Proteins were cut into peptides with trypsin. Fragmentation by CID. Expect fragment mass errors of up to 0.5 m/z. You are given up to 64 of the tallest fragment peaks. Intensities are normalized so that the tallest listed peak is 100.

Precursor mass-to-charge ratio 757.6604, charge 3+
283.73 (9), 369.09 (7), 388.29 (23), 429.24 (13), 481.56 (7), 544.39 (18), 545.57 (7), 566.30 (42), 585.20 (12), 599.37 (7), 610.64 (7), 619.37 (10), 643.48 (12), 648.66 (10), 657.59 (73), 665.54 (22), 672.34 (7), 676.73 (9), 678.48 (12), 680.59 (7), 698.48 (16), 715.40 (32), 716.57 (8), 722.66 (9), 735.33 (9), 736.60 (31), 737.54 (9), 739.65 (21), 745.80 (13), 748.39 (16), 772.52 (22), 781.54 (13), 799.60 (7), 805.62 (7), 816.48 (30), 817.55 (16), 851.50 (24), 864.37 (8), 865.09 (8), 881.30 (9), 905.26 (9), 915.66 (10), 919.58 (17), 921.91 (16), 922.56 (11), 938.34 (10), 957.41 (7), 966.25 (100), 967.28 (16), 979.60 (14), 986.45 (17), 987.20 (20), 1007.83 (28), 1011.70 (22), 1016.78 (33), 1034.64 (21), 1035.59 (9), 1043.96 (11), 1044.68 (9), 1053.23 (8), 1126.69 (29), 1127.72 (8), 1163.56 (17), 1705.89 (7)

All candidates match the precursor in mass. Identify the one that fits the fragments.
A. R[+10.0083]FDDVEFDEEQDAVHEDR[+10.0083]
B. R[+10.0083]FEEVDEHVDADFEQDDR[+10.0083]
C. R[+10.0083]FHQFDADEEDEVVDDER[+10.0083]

A. The counts of b and y ions that match are 22 for A, 9 for B and 11 for C.

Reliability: high, 99%
Assigned peaks: 566.30 is y4 | 283.73 is y4^2 | 665.54 is y5 +V | 736.60 is y6 +A | 369.09 is y6^2 | 851.50 is y7 +D | 979.60 is y8 +Q | 619.37 is y10^2 +EE | 676.73 is y11^2 +D | 864.37 is y14^2 +VEF | 1053.23 is y17^2 +FDD | 544.39 is b4 | 643.48 is b5 +V | 772.52 is b6 +E | 919.58 is b7 +F | 1034.64 is b8 +D | 1163.56 is b9 +E | 1705.89 is b14 | 986.45 is b16^2 +HE | 610.64 is y10-H2O^2 | 429.24 is y3 or b3 | 921.91 is y15^2 or b15^2 | 1043.96 is b17^2 or y17-H2O^2 | 545.57 is b4+i | 737.54 is y6+i | 1035.59 is b8+i